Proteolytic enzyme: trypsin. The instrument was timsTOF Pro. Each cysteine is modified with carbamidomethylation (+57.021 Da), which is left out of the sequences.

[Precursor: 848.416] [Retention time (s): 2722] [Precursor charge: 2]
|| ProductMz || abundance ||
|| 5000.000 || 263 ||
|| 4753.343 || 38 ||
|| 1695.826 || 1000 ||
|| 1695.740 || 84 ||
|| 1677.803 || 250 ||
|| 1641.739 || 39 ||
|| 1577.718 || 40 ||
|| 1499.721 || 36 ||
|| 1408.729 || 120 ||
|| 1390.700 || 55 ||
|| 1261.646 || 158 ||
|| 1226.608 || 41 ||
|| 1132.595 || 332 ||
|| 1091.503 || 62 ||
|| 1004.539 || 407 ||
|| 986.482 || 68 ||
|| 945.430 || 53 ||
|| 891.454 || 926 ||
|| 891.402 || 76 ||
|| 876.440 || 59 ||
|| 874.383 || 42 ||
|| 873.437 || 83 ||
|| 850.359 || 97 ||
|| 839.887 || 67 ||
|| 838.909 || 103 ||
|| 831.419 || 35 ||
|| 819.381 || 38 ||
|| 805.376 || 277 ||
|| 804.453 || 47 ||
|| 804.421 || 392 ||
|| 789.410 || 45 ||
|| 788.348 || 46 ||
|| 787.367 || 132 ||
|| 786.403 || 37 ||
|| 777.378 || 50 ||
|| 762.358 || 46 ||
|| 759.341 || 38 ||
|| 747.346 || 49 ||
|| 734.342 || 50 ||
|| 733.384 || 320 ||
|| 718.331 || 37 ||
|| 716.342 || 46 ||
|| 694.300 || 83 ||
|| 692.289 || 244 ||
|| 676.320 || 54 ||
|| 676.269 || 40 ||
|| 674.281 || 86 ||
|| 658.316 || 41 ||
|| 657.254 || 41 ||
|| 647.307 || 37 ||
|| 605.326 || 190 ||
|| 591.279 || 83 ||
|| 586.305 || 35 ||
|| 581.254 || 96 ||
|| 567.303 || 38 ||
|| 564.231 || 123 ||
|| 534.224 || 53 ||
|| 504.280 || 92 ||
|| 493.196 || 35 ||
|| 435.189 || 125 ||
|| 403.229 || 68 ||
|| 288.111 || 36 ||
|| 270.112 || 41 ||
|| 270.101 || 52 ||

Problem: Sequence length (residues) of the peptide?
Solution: 15 residues.

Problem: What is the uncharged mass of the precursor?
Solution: 1694.817 Da = 2 × (m/z − 1.00728).

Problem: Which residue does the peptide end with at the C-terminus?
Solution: Arginine, written R.

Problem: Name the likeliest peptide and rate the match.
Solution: ASEFEQISAQTTVER
ID confidence: high

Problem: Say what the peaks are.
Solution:
precursor: 1695.83
y8: 891.45
y9: 1004.54
y7: 804.42
y10: 1132.60
y6: 733.38
b7: 805.38
b6: 692.29
y5: 605.33
y11: 1261.65
b7-H2O: 787.37
b4: 435.19
b5: 564.23
y4: 504.28
b6-H2O: 674.28
y8-H2O: 873.44
y3: 403.23
b10: 1091.50
y12-H2O: 1390.70
int. EFEQ: 534.22
b9-H2O: 945.43
a7: 777.38
b7-NH3: 788.35
b3-H2O: 270.11
y7-H2O: 786.40
int. SEFE: 493.20

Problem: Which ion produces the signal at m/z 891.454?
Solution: m/z 891.454 is y8: the last 8 residues (SAQTTVER), charge 1+.

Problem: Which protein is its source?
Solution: Neurobeachin-like protein (IZO911_LOCUS12631, A0A814A699, Adineta steineri), residues 1637 to 1651 (not unique: other genes encoding it, 5).

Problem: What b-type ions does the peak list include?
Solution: b4, b5, b6, b7 and b10.

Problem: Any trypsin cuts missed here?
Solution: None were missed.